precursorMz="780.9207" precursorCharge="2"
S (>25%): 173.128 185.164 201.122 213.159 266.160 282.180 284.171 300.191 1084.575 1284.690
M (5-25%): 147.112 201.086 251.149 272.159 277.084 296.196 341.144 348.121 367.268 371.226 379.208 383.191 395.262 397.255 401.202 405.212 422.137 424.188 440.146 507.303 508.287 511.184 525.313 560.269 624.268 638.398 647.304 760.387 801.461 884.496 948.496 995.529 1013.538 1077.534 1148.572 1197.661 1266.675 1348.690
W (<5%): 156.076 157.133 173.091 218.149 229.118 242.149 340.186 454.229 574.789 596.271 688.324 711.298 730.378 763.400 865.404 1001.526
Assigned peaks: y1 147.112, y2 284.171, y3 397.255, y4 525.313, y5 638.398, y6 801.461, y7 948.496, y8 1077.534, y9 1148.572, y9 2+ 574.789, y11 1348.690, b2 213.159, b3 300.191, b7 760.387, y2-H2O 266.160, y4-H2O 507.303, y4-NH3 508.287, y7-CH4SO 884.496, y8-CH4SO 1013.538, y9-CH4SO 1084.575, y10-CH4SO 1197.661, y11-CH4SO 1284.690, b3-H2O 282.180, b4-H2O 395.262, a2 185.164, int(AE-CO) 173.091, int(IS-CO) 173.128, int(AE) 201.086, int(IS) 201.122, int(IQ) 242.149, int(IH) 251.149, int(SLA) 272.159, int(EM[+15.9949]) 277.084, int(AEM[+15.9949]) 348.121, int(QIH) 379.208, int(SLAE) 401.202, int(YIQ) 405.212, int(EM[+15.9949]Y-H2O) 422.137, int(M[+15.9949]YI) 424.188, int(EM[+15.9949]Y) 440.146, int(AEM[+15.9949]Y) 511.184
Candidates:
- VISLAEM[+15.9949]YIQIHK	near certain
Mods: oxidation on M7 | Elemental formula: C71H117N17O20S | Monoisotopic mass: 1559.8382 Da | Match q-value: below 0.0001 | Taxon: Flavobacterium johnsoniae | Order not shown by the fragments: V1-I2

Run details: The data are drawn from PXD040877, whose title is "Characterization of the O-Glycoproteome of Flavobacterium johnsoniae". Sample from Flavobacterium johnsoniae UW101. Sample details: strain: UW101; material: soluble fraction; extract: SDS-PAGE gel bands, trypsin digest. Peptides were produced with trypsin as the protease. Analysis was carried out on Orbitrap Fusion Lumos.